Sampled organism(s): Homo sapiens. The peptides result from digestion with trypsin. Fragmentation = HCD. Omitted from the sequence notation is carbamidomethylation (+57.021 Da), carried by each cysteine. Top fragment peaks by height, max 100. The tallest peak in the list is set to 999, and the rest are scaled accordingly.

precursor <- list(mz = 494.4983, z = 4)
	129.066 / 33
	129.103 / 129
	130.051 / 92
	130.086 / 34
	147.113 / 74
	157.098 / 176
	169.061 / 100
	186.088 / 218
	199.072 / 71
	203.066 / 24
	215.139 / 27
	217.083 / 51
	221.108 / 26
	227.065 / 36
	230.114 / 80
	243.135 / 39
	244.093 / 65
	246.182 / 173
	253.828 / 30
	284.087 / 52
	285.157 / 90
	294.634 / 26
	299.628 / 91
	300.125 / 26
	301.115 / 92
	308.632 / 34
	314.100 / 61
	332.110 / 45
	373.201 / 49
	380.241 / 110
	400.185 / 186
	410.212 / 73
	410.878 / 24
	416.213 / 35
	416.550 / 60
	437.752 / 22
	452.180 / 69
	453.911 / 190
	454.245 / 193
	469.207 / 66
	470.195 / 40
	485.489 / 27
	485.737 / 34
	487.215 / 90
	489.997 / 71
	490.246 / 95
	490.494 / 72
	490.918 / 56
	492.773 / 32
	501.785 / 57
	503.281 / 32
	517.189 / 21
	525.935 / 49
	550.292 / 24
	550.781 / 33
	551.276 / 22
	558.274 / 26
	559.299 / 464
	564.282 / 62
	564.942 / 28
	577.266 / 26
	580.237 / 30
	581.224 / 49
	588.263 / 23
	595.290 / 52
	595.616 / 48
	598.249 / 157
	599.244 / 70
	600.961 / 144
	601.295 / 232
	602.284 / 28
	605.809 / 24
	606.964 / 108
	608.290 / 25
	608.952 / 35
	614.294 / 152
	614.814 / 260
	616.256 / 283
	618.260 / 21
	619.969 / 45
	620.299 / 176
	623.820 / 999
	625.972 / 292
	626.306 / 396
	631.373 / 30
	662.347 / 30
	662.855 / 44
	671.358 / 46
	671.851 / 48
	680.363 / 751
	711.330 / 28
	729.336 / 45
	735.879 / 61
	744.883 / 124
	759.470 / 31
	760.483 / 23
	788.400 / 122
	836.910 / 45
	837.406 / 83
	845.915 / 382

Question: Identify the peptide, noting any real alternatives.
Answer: VGQDSELEN(deam)QDKKQEVK (prob. 0.95) or VGQDSELENQ(deam)DKKQEVK (prob. 0.05)
The site of the modification is ambiguous.

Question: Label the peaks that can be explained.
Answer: 129.103 -> a2 | 130.086 -> y1-17 | 147.113 -> y1 | 157.098 -> b2 | 186.088 -> int GQ | 199.072 -> int SE-18 | 203.066 -> int DS | 215.139 -> int EL-28 | 217.083 -> int SE | 243.135 -> int EL | 244.093 -> int QD | 246.182 -> y2 | 253.828 -> y6^3+ | 285.157 -> b3 | 301.115 -> int GQD | 314.100 -> int DSE-18 | 332.110 -> int DSE | 373.201 -> y9^3+ | 380.241 -> y6^2+ | 400.185 -> b4 | 416.213 -> y10^3+ | 437.752 -> y7^2+ | 453.911 -> y11^3+ | 454.245 -> y11^3+ isotope | 469.207 -> b5-18 | 487.215 -> b5 | 489.997 -> parent-18^4+ | 490.246 -> parent-17^4+ | 490.494 -> parent-17^4+ isotope | 501.785 -> y8^2+ | 503.281 -> y4 | 525.935 -> y13^3+ | 550.292 -> y9-18^2+ | 550.781 -> y9-17^2+ | 559.299 -> y9^2+ | 564.282 -> y14^3+ | 577.266 -> b15^3+ | 588.263 -> a6 | 598.249 -> b6-18 | 606.964 -> y15^3+ | 614.814 -> y10-18^2+ | 616.256 -> b6 | 623.820 -> y10^2+ | 625.972 -> y16^3+ | 626.306 -> y16^3+ isotope | 671.358 -> y11-18^2+ | 671.851 -> y11-17^2+ | 680.363 -> y11^2+ | 711.330 -> b7-18 | 735.879 -> y12-18^2+ | 744.883 -> y12^2+ | 759.470 -> y6 | 788.400 -> y13^2+ | 836.910 -> y14-18^2+ | 837.406 -> y14-17^2+ | 845.915 -> y14^2+

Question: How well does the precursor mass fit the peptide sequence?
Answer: The computed m/z is 494.4958; the error is therefore +5.0 ppm.

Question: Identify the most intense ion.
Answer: Assignment for m/z 623.820: y10^2+, i.e. the last 10 residues (ENQDKKQEVK), charge 2+.